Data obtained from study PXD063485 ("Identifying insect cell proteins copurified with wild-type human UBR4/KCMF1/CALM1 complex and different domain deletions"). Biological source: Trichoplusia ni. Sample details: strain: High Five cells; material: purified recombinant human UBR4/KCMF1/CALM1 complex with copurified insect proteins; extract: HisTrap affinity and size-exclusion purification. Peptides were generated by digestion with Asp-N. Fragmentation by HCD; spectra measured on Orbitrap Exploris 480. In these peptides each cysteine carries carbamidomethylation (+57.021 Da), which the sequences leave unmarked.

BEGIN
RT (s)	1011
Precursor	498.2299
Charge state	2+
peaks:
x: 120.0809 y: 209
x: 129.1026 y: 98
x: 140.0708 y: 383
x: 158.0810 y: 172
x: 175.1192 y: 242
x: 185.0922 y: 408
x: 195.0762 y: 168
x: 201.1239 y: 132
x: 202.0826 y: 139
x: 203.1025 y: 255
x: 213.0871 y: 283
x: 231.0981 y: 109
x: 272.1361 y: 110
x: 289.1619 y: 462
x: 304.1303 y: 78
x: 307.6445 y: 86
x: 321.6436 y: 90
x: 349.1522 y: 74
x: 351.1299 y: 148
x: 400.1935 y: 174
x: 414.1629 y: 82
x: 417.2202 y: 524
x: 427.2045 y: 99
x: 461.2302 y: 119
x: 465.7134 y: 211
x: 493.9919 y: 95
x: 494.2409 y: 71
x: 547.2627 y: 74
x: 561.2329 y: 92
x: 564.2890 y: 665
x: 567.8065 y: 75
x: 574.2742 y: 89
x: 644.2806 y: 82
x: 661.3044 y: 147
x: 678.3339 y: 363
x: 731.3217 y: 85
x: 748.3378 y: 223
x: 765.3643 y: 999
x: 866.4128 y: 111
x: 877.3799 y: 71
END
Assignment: ETSNFQNR
ID confidence: confident
Lower-ranked matches: none close
Modifications: none; Chemical formula: C40H62N14O16; Mass error: -1.6 ppm; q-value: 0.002; Taxon: Trichoplusia ni; Neutral mass: 994.445 Da; Residues the ladder does not order: none
Matched peaks: 120.08 (imm(F)); 175.12 (y1); 202.08 (SN internal); 203.10 (a2); 213.09 (b2-18); 231.10 (b2); 272.14 (y2-17); 289.16 (y2); 349.15 (SNF internal); 400.19 (y3-17); 414.16 (b4-18); 417.22 (y3); 547.26 (y4-17); 561.23 (b5-18); 564.29 (y4); 661.30 (y5-17); 678.33 (y5); 748.34 (y6-17); 765.36 (y6); 866.41 (y7)